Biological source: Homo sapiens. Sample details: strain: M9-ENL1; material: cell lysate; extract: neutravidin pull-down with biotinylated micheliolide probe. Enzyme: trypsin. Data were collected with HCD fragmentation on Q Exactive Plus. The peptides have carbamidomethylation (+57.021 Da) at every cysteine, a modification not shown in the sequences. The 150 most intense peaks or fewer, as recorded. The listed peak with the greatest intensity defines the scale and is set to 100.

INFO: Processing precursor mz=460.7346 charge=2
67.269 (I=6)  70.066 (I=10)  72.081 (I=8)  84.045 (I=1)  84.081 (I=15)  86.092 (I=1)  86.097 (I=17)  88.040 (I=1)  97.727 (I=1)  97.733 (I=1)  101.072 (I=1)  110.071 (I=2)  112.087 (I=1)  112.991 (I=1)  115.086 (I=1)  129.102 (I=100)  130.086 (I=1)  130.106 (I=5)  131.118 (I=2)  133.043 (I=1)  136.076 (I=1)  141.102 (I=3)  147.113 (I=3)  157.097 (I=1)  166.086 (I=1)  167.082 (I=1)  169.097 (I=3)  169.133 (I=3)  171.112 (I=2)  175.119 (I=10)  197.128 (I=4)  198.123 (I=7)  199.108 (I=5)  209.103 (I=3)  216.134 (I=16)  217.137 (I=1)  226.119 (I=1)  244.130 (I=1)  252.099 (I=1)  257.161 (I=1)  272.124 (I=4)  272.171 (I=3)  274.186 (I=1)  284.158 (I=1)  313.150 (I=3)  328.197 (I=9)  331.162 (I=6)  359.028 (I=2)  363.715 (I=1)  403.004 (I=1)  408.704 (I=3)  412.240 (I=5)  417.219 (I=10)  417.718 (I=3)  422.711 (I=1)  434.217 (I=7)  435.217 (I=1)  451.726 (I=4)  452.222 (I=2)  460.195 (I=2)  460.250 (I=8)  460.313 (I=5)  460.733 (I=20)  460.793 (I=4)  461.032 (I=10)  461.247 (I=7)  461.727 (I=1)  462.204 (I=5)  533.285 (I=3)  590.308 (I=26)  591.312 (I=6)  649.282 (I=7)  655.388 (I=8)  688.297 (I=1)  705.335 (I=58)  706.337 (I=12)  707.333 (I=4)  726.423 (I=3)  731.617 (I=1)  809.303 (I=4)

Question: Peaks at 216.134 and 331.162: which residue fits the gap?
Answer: Gap 115.028: aspartate (D), residue mass 115.027.

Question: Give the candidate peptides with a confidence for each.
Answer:
  SKDGVCVR	0.99

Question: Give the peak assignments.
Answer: internal-GV-28 at 129.10 | y6 at 705.34 | y5 at 590.31 | parent^2+ at 460.73 | b2 at 216.13 | imm K-17 at 84.08 | y6 13C at 706.34 | y7^2+ at 417.22 | y1 at 175.12 | imm V at 72.08 | y3 at 434.22 | b2-18 at 198.12 | y5 13C at 591.31 | b3 at 331.16 | internal-GV-28 13C at 130.11 | b2-17 at 199.11 | internal-DGV at 272.12 | parent-18^2+ at 451.73 | y4 at 533.29 | y7-17^2+ at 408.70 | b3-18 at 313.15 | y7^2+ 13C at 417.72 | parent-17^2+ at 452.22 | imm R-17 at 112.09 | y2 at 274.19 | internal-GV at 157.10 | y3 13C at 435.22 | b2 13C at 217.14 | b5^2+ at 244.13 | imm D at 88.04 | imm C(cam) at 133.04 | y2-17 at 257.16

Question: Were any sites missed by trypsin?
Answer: 1 (after K2).

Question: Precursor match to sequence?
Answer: The computed m/z is 460.7346; the error is therefore +0.1 ppm.

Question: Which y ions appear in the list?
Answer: y1, y2, y3, y4, y5, y6 and y7.

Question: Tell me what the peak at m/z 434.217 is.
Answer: The ion observed at m/z 434.217 is y3. It represents the last 3 residues (CVR), charge 1+.